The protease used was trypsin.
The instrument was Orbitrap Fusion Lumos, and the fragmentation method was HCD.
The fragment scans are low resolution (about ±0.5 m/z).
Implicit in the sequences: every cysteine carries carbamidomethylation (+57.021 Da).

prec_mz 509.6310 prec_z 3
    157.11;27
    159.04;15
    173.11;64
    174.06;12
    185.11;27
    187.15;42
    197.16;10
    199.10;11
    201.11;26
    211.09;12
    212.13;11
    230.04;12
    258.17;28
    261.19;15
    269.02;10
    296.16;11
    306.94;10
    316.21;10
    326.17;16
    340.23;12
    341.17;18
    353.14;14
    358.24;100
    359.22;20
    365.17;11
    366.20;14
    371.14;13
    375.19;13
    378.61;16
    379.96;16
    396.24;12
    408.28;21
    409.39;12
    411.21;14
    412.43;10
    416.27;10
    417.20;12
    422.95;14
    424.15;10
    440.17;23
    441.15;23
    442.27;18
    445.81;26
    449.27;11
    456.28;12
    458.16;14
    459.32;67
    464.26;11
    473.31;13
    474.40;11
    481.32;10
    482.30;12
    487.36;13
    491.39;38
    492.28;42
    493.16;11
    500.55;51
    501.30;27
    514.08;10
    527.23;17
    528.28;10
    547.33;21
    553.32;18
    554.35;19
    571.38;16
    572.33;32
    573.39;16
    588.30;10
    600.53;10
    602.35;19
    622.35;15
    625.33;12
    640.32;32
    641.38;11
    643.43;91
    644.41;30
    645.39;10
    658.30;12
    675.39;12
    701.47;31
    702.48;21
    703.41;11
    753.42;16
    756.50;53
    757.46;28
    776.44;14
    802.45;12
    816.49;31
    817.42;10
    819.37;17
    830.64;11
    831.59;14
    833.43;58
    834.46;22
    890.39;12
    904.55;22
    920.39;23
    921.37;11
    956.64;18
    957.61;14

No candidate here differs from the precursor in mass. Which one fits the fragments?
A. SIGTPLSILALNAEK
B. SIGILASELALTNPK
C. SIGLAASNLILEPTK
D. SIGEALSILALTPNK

SIGEALSILALTPNK, candidate D.

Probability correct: 99%
Ion assignments: 173.11 [a2]; 201.11 [b2]; 258.17 [b3]; 261.19 [y2]; 340.23 [y3-H2O]; 341.17 [y3-NH3]; 358.24 [y3]; 359.22 [y3 13C]; 458.16 [b5]; 459.32 [y4]; 553.32 [b6-H2O]; 572.33 [y5]; 573.39 [y5 13C]; 640.32 [b7-H2O]; 641.38 [b7-H2O 13C]; 643.43 [y6]; 644.41 [y6 13C]; 658.30 [b7]; 756.50 [y7]; 757.46 [y7 13C]; 956.64 [y9]